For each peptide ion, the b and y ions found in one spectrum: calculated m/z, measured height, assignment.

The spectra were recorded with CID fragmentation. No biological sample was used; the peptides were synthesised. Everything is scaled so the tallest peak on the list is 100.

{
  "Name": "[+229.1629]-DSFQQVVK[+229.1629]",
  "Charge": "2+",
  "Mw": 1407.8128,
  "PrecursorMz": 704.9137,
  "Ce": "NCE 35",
  "peakList": [[345.197, 78, "b1+"], [376.276, 100, "y1+"], [415.768, 2, "y5++"], [432.229, 29, "b2+"], [475.344, 99, "y2+"], [489.303, 3, "y6++"], [574.413, 53, "y3+"], [579.298, 40, "b3+"], [707.356, 6, "b4+"], [830.530, 30, "y5+"], [835.415, 79, "b5+"], [934.483, 96, "b6+"], [977.598, 36, "y6+"], [1033.552, 99, "b7+"], [1064.630, 66, "y7+"]]
}

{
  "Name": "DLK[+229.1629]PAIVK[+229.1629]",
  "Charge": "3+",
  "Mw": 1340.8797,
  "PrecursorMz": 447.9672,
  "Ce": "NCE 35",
  "peakList": [[229.118, 2, "b2+"], [238.176, 2, "y2++"], [293.692, 3, "b3++"], [294.718, 6, "y3++"], [330.236, 1, "y4++"], [342.218, 1, "b4++"], [376.276, 30, "y1+"], [377.737, 25, "b5++"], [378.763, 86, "y5++"], [434.279, 100, "b6++"], [475.344, 50, "y2+"], [483.813, 37, "b7++"], [557.392, 3, "y6++"], [586.376, 46, "b3+"], [588.428, 12, "y3+"], [659.465, 1, "y4+"], [754.466, 3, "b5+"], [756.518, 3, "y5+"], [867.550, 1, "b6+"]]
}

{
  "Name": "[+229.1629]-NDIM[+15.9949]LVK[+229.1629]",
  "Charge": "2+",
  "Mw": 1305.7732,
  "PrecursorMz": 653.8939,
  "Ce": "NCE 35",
  "peakList": [[344.213, 13, "b1+"], [376.276, 50, "y1+"], [459.240, 100, "b2+"], [475.344, 15, "y2+"], [572.324, 28, "b3+"], [588.428, 20, "y3+"], [719.360, 9, "b4+"], [735.464, 17, "y4+"], [832.444, 10, "b5+"], [848.548, 55, "y5+"], [931.512, 31, "b6+"], [963.575, 10, "y6+"]]
}